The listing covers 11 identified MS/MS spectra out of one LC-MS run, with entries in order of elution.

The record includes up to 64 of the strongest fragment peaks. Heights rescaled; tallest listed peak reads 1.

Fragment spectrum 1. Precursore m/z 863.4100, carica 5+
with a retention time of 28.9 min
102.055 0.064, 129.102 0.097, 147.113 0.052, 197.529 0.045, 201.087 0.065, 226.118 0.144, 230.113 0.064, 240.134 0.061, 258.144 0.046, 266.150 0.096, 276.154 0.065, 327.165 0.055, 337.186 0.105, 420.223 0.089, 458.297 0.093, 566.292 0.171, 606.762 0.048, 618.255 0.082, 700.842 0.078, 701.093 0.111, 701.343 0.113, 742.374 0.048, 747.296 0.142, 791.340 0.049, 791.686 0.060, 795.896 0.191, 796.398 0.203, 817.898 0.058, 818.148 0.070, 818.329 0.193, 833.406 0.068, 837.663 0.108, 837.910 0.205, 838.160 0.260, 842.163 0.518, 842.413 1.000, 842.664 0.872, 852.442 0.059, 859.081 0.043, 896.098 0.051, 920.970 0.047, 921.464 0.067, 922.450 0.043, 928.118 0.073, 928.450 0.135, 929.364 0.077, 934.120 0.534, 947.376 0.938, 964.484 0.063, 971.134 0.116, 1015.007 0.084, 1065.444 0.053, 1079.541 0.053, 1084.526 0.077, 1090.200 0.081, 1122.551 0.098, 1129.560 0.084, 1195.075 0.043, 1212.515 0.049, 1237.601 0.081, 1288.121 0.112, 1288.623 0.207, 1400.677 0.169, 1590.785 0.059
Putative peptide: KC(+57.02)EAEEAEPPAATQPQTSETQTSHLPESERIHHTVEEK isolated at M+1 (confidence 90%)
Ion assignments:
mz,ion
102.055,immonium E
129.102,y(1)-H2O
147.113,y(1)
201.087,internal-EA
226.118,internal-QP
230.113,internal-TQ
240.134,internal-PAA
258.144,y(2)-H2O
266.150,internal-PPA
276.154,y(2)
327.165,internal-TQP
337.186,internal-PPAA
566.292,y(9)-NH3^2
606.762,b(11)^2
618.255,b(5)
742.374,y(6)
747.296,b(6)
795.896,y(13)^2
796.398,y(20)^3
818.329,b(7)
852.442,y(14)^2
859.081,y(22)^3
920.970,y(15)^2
921.464,y(15)^2 M+1
929.364,b(8)-H2O
934.120,y(24)^3
947.376,b(8)
964.484,y(16)^2
1015.007,y(17)^2
1090.200,y(29)^3
1122.551,y(30)^3
1129.560,y(19)^2
1212.515,b(11)
1237.601,y(21)^2
1288.121,y(22)^2
1288.623,y(22)^2 M+1
1400.677,y(24)^2
1590.785,y(13)

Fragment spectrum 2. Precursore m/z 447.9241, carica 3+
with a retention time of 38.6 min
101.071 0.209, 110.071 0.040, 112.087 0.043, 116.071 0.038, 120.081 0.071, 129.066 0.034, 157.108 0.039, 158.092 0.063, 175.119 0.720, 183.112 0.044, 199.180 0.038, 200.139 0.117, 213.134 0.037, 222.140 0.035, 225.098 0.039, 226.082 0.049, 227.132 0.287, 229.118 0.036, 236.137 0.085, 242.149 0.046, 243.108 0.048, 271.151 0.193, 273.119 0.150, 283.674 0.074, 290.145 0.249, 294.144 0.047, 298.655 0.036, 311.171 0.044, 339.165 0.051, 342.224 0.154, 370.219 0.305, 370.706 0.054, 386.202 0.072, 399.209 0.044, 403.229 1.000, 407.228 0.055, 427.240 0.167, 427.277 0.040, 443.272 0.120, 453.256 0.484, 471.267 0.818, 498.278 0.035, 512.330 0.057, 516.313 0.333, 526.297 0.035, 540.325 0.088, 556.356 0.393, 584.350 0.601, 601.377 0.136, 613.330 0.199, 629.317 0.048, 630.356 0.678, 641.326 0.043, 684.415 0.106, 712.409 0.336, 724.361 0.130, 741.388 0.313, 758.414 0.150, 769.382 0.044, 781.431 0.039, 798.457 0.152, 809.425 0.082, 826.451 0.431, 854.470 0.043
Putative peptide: RNVTLQNIIDR (confidence 99%)
Ion assignments:
mz,ion
101.071,immonium Q
112.087,immonium R-NH3
157.108,y(1)-H2O
158.092,y(1)-NH3
175.119,y(1)
227.132,b(4)-H2O^2
229.118,internal-ID
236.137,b(4)^2
242.149,internal-LQ
243.108,internal-QN
271.151,b(2)
273.119,y(2)-NH3
283.674,b(5)-H2O^2
290.145,y(2)
342.224,a(3)
370.219,b(3)
370.706,y(6)-H2O^2
386.202,y(3)-NH3
403.229,y(3)
443.272,a(4)
453.256,b(4)-H2O
471.267,b(4)
516.313,y(4)
556.356,a(5)
584.350,b(5)
613.330,y(5)-NH3
630.356,y(5)
684.415,a(6)
712.409,b(6)
741.388,y(6)-NH3
758.414,y(6)
798.457,a(7)
809.425,b(7)-NH3
826.451,b(7)
854.470,y(7)-NH3

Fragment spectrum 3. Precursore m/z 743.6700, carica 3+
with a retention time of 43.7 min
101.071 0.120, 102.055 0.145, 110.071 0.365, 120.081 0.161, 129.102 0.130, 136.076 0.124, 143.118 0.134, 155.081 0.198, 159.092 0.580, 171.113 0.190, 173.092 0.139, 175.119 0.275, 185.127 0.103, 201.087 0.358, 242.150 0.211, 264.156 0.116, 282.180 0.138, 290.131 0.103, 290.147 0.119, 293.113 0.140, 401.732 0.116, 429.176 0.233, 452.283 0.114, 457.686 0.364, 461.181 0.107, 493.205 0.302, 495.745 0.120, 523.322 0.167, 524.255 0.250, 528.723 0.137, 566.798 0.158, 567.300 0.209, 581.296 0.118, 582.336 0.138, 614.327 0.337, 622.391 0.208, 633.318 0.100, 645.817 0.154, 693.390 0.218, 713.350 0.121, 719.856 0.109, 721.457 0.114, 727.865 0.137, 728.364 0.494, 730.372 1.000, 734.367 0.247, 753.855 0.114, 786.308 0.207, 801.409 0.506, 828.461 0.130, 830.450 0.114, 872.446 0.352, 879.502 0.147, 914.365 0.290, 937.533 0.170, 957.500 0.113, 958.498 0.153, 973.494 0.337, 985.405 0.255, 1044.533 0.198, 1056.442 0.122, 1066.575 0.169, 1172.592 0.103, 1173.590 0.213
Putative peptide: C(+57.02)PLDDGQAGAAEATAAPTLEDR (confidence 99%)
Ion assignments:
mz,ion
101.071,immonium Q
102.055,immonium E
175.119,y(1)
290.147,y(2)
633.318,y(5)
713.350,y(6)-NH3
730.372,y(6)
786.308,b(7)
801.409,y(7)
872.446,y(8)
914.365,b(9)
973.494,y(9)
985.405,b(10)
1044.533,y(10)
1056.442,b(11)

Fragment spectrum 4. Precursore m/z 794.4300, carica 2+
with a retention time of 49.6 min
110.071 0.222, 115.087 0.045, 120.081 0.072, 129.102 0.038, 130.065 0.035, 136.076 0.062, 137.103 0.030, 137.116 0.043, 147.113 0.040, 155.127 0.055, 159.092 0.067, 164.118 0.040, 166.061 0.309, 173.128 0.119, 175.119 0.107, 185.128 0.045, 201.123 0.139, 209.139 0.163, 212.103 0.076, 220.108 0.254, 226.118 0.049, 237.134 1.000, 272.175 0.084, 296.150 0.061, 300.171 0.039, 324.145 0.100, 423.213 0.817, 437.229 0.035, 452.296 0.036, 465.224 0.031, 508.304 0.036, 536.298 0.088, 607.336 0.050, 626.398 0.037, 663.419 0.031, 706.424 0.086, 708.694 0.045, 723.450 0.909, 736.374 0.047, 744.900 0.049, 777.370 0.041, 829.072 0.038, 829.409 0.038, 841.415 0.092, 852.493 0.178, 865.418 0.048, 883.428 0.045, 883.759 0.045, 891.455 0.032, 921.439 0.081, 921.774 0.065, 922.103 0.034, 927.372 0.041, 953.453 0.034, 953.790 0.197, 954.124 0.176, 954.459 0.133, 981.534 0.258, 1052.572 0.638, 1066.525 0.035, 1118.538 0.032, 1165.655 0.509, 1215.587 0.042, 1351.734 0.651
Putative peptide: VHWIAEEPPAALVR (confidence 90%)
Ion assignments:
mz,ion
110.071,immonium H
159.092,immonium W
175.119,y(1)
185.128,internal-IA
209.139,a(2)
237.134,b(2)
272.175,internal-WI-CO
296.150,internal-HW-CO
300.171,internal-WI
324.145,internal-HW
423.213,b(3)
437.229,internal-HWI
508.304,a(4)
536.298,b(4)
607.336,b(5)
626.398,y(6)
706.424,y(7)-NH3
723.450,y(7)
736.374,b(6)
744.900,y(13)^2
852.493,y(8)
865.418,b(7)
981.534,y(9)
1052.572,y(10)
1165.655,y(11)
1351.734,y(12)

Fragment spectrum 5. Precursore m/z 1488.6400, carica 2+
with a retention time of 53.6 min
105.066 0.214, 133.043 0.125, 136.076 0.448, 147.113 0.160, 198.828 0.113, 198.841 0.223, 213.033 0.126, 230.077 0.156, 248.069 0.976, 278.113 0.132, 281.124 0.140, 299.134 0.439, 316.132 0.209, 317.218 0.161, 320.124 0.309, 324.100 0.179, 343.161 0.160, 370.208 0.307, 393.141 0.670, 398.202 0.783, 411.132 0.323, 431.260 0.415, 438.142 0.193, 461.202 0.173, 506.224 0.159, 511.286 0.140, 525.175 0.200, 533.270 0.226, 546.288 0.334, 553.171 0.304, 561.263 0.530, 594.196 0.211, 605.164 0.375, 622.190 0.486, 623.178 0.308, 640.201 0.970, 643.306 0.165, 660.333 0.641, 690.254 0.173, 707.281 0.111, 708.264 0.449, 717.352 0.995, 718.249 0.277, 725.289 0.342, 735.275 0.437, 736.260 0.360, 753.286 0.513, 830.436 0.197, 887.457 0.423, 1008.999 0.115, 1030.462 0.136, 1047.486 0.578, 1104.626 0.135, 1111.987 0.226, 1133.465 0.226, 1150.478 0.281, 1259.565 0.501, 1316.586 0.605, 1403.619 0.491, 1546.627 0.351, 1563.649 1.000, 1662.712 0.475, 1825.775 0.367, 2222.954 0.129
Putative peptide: SC(+57.02)YNDLPSNVYVC(+57.02)SGPDC(+57.02)GLGNDNAVK isolated at M+1 (confidence 90%)
Ion assignments:
mz,ion
133.043,immonium C(cam)
136.076,immonium Y
147.113,y(1)
230.077,internal-ND
248.069,b(2)
278.113,internal-YN
281.124,internal-PSN-H2O
299.134,internal-PSN
317.218,y(3)
324.100,internal-C(+57.02)Y
343.161,internal-NDL
393.141,internal-YND
398.202,internal-PSNV
411.132,b(3)
431.260,y(4)
438.142,internal-C(+57.02)YN
506.224,internal-YNDL
525.175,b(4)
546.288,y(5)
553.171,internal-C(+57.02)YND
561.263,internal-PSNVY
622.190,b(5)-H2O
623.178,b(5)-NH3
640.201,b(5)
643.306,y(6)-NH3
660.333,y(6)
717.352,y(7)
725.289,a(6)
735.275,b(6)-H2O
736.260,b(6)-NH3
753.286,b(6)
830.436,y(8)
887.457,y(9)
1030.462,y(10)-NH3
1047.486,y(10)
1111.987,y(21)^2
1150.478,b(10)
1259.565,y(12)
1316.586,y(13)
1403.619,y(14)
1546.627,y(15)-NH3
1563.649,y(15)
1662.712,y(16)
1825.775,y(17)

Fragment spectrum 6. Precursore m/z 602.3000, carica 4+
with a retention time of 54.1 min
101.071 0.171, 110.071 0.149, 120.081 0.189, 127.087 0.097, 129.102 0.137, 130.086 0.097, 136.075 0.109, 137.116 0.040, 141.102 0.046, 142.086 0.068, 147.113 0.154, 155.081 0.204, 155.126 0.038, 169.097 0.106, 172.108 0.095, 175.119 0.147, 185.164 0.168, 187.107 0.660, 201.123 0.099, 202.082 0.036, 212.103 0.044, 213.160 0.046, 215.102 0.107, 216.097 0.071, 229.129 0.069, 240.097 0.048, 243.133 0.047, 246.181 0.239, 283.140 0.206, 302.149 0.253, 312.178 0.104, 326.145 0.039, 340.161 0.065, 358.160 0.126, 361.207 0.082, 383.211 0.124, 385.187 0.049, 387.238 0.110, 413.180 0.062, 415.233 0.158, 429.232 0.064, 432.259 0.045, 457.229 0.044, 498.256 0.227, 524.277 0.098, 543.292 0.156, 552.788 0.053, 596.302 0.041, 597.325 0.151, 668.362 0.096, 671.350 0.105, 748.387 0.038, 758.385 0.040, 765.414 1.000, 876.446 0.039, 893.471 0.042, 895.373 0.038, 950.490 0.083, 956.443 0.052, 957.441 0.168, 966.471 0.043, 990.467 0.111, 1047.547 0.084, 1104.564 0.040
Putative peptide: DVPGFLQQSQNSGPGQPAVWHR isolated at M+1 (confidence 90%)
Ion assignments:
mz,ion
101.071,immonium Q
110.071,immonium H
120.081,immonium F
127.087,internal-PG-CO
141.102,internal-PA-CO
155.081,internal-PG
169.097,internal-PA
175.119,y(1)
187.107,a(2)
202.082,internal-NS
212.103,internal-GPG
215.102,b(2)
216.097,internal-QS
283.140,internal-PGQ
302.149,internal-PGF
312.178,y(2)
340.161,internal-GPGQ
383.211,y(6)^2
415.233,internal-PGFL
498.256,y(3)
524.277,y(9)^2
543.292,internal-PGFLQ
552.788,y(10)^2
596.302,y(11)^2
597.325,y(4)
668.362,y(5)
671.350,internal-PGFLQQ
748.387,y(6)-NH3
765.414,y(6)
876.446,y(7)-NH3
893.471,y(7)
950.490,y(8)
1047.547,y(9)
1104.564,y(10)

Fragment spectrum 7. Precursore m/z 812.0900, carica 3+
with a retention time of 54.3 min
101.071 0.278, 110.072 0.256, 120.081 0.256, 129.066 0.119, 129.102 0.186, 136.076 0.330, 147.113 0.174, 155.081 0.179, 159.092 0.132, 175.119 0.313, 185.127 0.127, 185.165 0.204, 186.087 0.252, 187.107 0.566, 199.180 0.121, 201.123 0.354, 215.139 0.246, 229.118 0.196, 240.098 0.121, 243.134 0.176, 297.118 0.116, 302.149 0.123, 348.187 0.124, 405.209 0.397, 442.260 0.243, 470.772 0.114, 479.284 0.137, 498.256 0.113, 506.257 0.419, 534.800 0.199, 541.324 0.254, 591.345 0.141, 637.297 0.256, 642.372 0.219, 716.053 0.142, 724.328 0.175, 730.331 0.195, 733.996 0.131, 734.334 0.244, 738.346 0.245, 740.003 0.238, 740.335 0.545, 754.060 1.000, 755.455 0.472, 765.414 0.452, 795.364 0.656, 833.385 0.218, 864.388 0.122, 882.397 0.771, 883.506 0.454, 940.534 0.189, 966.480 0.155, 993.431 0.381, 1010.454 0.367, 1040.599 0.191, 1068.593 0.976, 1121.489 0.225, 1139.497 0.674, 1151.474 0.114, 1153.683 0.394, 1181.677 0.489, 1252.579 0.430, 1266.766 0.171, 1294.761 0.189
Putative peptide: WRVVTLQGQIIEQSGTMTGGGSK isolated at M+1 (confidence 90%)
Ion assignments:
mz,ion
101.071,immonium Q
129.102,y(1)-H2O
147.113,y(1)
159.092,immonium W
186.087,internal-QG
201.123,internal-VT
215.139,internal-TL
243.134,internal-IE
348.187,y(4)
405.209,y(5)
442.260,b(3)
470.772,b(8)^2
506.257,y(6)
534.800,b(9)^2
541.324,b(4)
591.345,b(10)^2
637.297,y(7)
642.372,b(5)
738.346,y(8)
755.455,b(6)
795.364,y(9)
864.388,y(10)-H2O
882.397,y(10)
883.506,b(7)
940.534,b(8)
993.431,y(11)-NH3
1010.454,y(11)
1040.599,a(9)
1068.593,b(9)
1121.489,y(12)-H2O
1139.497,y(12)
1153.683,a(10)
1181.677,b(10)
1252.579,y(13)
1266.766,a(11)
1294.761,b(11)

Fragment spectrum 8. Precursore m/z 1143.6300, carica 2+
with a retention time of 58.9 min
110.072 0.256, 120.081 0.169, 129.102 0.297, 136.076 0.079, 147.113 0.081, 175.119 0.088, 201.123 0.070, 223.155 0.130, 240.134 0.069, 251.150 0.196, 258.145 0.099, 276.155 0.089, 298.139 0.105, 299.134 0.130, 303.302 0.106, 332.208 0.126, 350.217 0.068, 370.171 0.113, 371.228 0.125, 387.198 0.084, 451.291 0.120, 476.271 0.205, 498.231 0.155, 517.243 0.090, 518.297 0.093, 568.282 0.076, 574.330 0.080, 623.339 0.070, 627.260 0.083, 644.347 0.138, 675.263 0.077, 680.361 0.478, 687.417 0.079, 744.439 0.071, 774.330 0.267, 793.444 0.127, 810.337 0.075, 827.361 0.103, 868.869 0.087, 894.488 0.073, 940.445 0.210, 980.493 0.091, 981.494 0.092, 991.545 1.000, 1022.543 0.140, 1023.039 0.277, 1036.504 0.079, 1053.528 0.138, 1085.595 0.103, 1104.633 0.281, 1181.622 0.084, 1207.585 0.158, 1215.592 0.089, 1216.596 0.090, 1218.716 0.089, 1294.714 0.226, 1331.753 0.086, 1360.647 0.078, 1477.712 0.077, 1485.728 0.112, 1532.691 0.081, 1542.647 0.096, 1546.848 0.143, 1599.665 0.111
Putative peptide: LKPSNAQSQNILPTIGFSIEK isolated at M+1 (confidence 90%)
Ion assignments:
mz,ion
120.081,immonium F
129.102,y(1)-H2O
147.113,y(1)
258.145,y(2)-H2O
276.155,y(2)
299.134,internal-PSN
370.171,internal-PSNA
371.228,y(3)-H2O
476.271,y(4)
498.231,internal-PSNAQ
623.339,y(5)
680.361,y(6)
793.444,y(7)
894.488,y(8)
991.545,y(9)
1022.543,y(19)^2
1023.039,y(19)^2 M+1
1104.633,y(10)
1181.622,b(11)
1294.714,b(12)
1331.753,y(12)
1546.848,y(14)

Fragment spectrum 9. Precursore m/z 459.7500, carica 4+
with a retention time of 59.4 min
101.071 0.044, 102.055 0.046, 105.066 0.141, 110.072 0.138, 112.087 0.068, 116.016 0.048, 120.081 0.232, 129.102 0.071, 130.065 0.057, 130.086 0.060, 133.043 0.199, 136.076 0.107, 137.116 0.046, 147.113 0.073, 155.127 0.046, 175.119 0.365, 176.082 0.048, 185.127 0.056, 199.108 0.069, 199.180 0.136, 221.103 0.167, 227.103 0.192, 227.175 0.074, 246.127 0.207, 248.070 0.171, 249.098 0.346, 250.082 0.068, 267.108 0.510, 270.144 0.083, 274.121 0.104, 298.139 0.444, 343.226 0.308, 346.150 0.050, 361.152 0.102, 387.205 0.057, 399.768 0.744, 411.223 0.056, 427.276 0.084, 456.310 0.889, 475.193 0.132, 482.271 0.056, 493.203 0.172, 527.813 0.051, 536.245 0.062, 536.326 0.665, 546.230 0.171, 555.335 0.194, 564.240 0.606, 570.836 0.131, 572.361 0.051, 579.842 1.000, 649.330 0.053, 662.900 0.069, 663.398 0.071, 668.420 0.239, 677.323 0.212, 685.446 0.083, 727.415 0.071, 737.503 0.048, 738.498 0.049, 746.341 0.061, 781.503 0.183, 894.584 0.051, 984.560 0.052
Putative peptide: EHPEALSC(+57.02)LLLQLRR isolated at M+1 (confidence 90%)
Ion assignments:
mz,ion
101.071,immonium Q
102.055,a(1)
110.072,immonium H
112.087,immonium R-NH3
133.043,immonium C(cam)
175.119,y(1)
185.127,internal-AL
199.108,internal-PE-CO
199.180,internal-LL-CO
227.103,internal-PE
227.175,internal-LL
246.127,internal-C(+57.02)L-CO
248.070,internal-SC(+57.02)
249.098,b(2)-H2O
267.108,b(2)
274.121,internal-C(+57.02)L
298.139,internal-PEA
343.226,y(5)^2
346.150,b(3)-H2O
361.152,internal-LSC(+57.02)
387.205,internal-C(+57.02)LL
399.768,y(6)^2
411.223,internal-PEAL
427.276,y(3)-NH3
456.310,y(7)^2
475.193,b(4)-H2O
493.203,b(4)
527.813,y(8)-NH3^2
536.245,a(5)
536.326,y(8)^2
546.230,b(5)-H2O
555.335,y(4)-NH3
564.240,b(5)
570.836,y(9)-H2O^2
572.361,y(4)
579.842,y(9)^2
649.330,a(6)
662.900,y(11)-H2O^2
663.398,y(11)-H2O^2 M+1
668.420,y(5)-NH3
677.323,b(6)
685.446,y(5)
727.415,y(12)-H2O^2
746.341,b(7)-H2O
781.503,y(6)-NH3
894.584,y(7)-NH3

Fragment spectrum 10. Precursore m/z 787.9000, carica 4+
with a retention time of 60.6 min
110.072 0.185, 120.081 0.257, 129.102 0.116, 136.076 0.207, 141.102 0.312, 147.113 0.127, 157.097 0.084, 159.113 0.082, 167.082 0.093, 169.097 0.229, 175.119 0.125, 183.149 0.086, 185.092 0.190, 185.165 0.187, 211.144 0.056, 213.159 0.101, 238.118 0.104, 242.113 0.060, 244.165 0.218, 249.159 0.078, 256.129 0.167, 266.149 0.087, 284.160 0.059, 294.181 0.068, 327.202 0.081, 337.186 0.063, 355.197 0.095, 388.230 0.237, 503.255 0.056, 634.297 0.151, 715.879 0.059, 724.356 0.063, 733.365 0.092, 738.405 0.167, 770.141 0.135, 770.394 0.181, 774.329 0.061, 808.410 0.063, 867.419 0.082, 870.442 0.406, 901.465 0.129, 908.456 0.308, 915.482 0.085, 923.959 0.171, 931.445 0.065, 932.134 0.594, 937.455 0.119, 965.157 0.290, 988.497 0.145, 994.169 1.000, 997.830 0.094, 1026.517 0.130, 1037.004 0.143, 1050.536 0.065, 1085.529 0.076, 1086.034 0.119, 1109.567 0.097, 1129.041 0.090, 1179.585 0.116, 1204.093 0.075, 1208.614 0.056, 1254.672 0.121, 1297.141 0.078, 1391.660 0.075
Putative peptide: APSVANPVRSPPELGERPDELGFVMDNVR (confidence 99%)
Ion assignments:
mz,ion
120.081,immonium F
141.102,a(2)
157.097,internal-PS-CO
167.082,internal-PS-H2O
169.097,b(2)
175.119,y(1)
185.092,internal-PS
238.118,b(3)-H2O
256.129,b(3)
266.149,internal-PSV-H2O
284.160,internal-PSV
327.202,a(4)
337.186,b(4)-H2O
355.197,b(4)
388.230,y(3)
503.255,y(4)
634.297,y(5)
733.365,y(6)
770.141,y(28)^4
770.394,y(28)^4 M+1
867.419,y(15)^2
870.442,y(23)^3
908.456,y(24)^3
923.959,y(16)^2
932.134,y(25)^3
937.455,y(8)
965.157,y(26)^3
994.169,y(27)^3
1026.517,y(28)^3
1037.004,y(18)^2
1050.536,y(9)
1085.529,y(19)^2
1086.034,y(19)^2 M+1
1129.041,y(20)^2
1179.585,y(10)
1208.614,b(23)^2
1391.660,y(12)

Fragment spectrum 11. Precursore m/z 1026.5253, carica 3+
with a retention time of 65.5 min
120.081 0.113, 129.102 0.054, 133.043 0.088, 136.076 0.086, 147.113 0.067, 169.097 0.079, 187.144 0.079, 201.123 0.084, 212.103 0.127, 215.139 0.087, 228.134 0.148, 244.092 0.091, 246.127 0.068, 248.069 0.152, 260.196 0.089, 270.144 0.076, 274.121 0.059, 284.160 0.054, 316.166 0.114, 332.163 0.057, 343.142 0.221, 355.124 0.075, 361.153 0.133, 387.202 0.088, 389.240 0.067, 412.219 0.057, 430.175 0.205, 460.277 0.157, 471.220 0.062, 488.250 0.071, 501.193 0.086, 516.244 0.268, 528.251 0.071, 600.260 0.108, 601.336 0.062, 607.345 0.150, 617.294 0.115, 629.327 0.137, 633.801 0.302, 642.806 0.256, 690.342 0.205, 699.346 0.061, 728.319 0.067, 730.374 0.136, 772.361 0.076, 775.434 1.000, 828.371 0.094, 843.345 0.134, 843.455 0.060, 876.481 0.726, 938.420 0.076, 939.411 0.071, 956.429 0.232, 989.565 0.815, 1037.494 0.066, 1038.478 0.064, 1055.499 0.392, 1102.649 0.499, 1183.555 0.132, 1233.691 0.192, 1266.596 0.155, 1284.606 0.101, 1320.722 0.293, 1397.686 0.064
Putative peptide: VQN(+0.98)GAEQDLVQTLSC(+57.02)LSMIITPAFAELK (confidence 98%)
Ion assignments:
mz,ion
120.081,immonium F
129.102,y(1)-H2O
133.043,immonium C(cam)
147.113,y(1)
169.097,internal-PA
187.144,internal-TL-CO
201.123,internal-LS
215.139,internal-TL
228.134,b(2)
244.092,internal-QN(+0.98)
246.127,internal-C(+57.02)L-CO
248.069,internal-SC(+57.02)
260.196,y(2)
270.144,internal-TPA
274.121,internal-C(+57.02)L
316.166,internal-PAF
332.163,internal-LSM
343.142,internal-LSC(+57.02)-H2O
361.153,internal-LSC(+57.02)
387.202,internal-PAFA
389.240,y(3)
460.277,y(4)
471.220,b(5)
516.244,internal-PAFAE
600.260,b(6)
607.345,y(5)
629.327,internal-PAFAEL
728.319,b(7)
775.434,y(7)
843.345,b(8)
876.481,y(8)
938.420,b(9)-H2O
939.411,b(9)-NH3
956.429,b(9)
989.565,y(9)
1037.494,b(10)-H2O
1038.478,b(10)-NH3
1055.499,b(10)
1102.649,y(10)
1183.555,b(11)
1233.691,y(11)
1266.596,b(12)-H2O
1284.606,b(12)
1320.722,y(12)
1397.686,b(13)

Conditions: The biological source of the sample is Homo sapiens. The sample: strain: HEK293; material: cells; extract: total proteome; method: SILAC labelling; fraction: 07. Protease for the digest: trypsin. Fragmented using HCD.